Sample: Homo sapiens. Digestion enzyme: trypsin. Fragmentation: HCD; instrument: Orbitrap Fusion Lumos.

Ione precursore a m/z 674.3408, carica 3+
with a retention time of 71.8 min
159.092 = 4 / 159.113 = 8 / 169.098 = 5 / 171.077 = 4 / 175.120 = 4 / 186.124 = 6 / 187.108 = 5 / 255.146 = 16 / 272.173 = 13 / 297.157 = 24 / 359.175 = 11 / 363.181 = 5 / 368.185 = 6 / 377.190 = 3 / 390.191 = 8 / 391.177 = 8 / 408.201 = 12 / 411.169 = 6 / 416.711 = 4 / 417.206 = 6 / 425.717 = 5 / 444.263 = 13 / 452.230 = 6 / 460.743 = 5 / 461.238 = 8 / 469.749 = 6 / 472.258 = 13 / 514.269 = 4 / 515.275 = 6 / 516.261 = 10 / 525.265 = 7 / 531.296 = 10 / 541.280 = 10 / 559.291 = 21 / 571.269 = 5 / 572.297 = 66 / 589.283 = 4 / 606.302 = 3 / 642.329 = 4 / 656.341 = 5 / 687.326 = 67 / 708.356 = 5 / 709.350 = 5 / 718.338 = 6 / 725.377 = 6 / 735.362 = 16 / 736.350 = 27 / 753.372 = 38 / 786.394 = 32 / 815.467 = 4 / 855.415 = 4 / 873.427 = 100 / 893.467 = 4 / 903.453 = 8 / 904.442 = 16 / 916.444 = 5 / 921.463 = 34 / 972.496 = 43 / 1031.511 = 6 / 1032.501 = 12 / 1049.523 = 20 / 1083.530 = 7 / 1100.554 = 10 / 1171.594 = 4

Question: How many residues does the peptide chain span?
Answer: The peptide has 19 residues.

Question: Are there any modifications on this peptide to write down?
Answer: Nope.

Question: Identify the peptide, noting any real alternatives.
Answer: QAAHPTFPAQVSVDGGWPR (99%)

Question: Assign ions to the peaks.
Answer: 175.120 [y(1)] | 272.173 [y(2)] | 515.275 [y(4)] | 572.297 [y(5)] | 687.326 [y(6)] | 786.394 [y(7)] | 873.427 [y(8)] | 972.496 [y(9)] | 1100.554 [y(10)] | 1171.594 [y(11)] | 708.356 [y(13)^2] | 408.201 [b(4)] | 606.302 [b(6)] | 753.372 [b(7)] | 377.190 [b(7)^2] | 425.717 [b(8)^2] | 921.463 [b(9)] | 461.238 [b(9)^2] | 1049.523 [b(10)] | 525.265 [b(10)^2] | 255.146 [y(2)-17] | 855.415 [y(8)-18] | 1083.530 [y(10)-17] | 390.191 [b(4)-18] | 391.177 [b(4)-17] | 735.362 [b(7)-18] | 736.350 [b(7)-17] | 368.185 [b(7)-18^2] | 416.711 [b(8)-18^2] | 417.206 [b(8)-17^2] | 903.453 [b(9)-18] | 904.442 [b(9)-17] | 452.230 [b(9)-18^2] | 1031.511 [b(10)-18] | 1032.501 [b(10)-17] | 516.261 [b(10)-18^2] | 725.377 [a(7)] | 893.467 [a(9)] | 159.113 [internal VS-28] | 169.098 [internal PA] | 187.108 [internal VS] | 297.157 [internal PAQ] | 514.269 [internal PTFPA] | 642.329 [internal PTFPAQ] | 159.092 [Imm-W]

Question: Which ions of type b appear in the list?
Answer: b4, b6, b7, b8, b9 and b10.

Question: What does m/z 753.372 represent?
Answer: At m/z 753.372 the ion is b(7), which denotes the first 7 residues (QAAHPTF), charge 1+.